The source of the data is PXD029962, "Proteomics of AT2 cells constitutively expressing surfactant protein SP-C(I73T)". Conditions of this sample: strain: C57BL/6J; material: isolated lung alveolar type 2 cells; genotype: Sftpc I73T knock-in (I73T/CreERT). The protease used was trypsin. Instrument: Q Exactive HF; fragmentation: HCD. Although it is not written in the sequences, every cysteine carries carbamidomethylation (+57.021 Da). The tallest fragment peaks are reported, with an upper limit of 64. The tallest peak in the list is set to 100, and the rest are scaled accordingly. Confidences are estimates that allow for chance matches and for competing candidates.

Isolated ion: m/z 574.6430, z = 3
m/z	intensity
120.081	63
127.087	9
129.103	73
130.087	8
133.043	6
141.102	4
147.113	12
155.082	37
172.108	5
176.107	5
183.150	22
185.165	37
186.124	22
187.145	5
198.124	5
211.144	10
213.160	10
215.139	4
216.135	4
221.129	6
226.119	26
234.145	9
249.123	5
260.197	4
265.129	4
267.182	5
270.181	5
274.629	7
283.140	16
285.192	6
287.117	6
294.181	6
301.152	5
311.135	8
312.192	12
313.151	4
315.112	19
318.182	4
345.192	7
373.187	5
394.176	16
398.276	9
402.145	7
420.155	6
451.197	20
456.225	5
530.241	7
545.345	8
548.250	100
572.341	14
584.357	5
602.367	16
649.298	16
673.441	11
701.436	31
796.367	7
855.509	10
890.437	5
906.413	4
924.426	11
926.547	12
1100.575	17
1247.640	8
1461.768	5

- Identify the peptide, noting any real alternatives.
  {"KGVLFGVPGAFTPGCSK": "99%"}

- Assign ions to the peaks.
  120.081 immonium F
127.087 internal PG-CO
129.103 y1-H2O
130.087 y1-NH3
133.043 immonium C(cam)
147.113 y1
155.082 internal PG
185.165 internal VL-CO
186.124 b2
213.160 internal VL
216.135 y2-H2O
221.129 internal FT-CO
226.119 internal PGA
234.145 y2
249.123 internal FT
267.182 b3-H2O
270.181 internal GVL
274.629 y5^2+
285.192 b3
315.112 internal PGC
318.182 internal LFG
373.187 internal PGAF
394.176 y3
398.276 b4
402.145 internal PGCS
451.197 y4
530.241 y5-H2O
545.345 b5
548.250 y5
584.357 b6-H2O
602.367 b6
649.298 y6
673.441 a7
701.436 b7
796.367 y7
855.509 b9
906.413 y9-H2O
924.426 y9
926.547 b10